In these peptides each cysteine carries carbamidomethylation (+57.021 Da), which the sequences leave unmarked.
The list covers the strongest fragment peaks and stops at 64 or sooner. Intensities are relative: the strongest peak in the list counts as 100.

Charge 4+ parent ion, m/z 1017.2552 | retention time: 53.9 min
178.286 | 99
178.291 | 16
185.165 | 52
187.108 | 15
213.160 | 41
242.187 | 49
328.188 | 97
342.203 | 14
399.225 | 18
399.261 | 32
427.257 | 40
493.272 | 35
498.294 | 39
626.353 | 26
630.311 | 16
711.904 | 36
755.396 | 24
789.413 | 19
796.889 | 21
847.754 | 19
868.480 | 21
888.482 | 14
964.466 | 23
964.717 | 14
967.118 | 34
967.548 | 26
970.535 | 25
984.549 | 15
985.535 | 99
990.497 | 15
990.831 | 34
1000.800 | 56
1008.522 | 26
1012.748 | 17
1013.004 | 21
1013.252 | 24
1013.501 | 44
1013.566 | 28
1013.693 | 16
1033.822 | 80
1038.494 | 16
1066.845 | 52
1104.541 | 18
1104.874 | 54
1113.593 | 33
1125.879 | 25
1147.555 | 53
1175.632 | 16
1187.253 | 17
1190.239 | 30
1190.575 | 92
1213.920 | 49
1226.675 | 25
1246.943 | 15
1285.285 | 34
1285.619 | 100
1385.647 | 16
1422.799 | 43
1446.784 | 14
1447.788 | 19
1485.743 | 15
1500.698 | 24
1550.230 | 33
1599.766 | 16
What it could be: unidentified

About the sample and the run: The sample derives from Escherichia coli. Sample details: fraction: peptide SEC fraction 5. The digestion used trypsin. The instrument was Orbitrap Fusion Lumos, and the fragmentation method was HCD.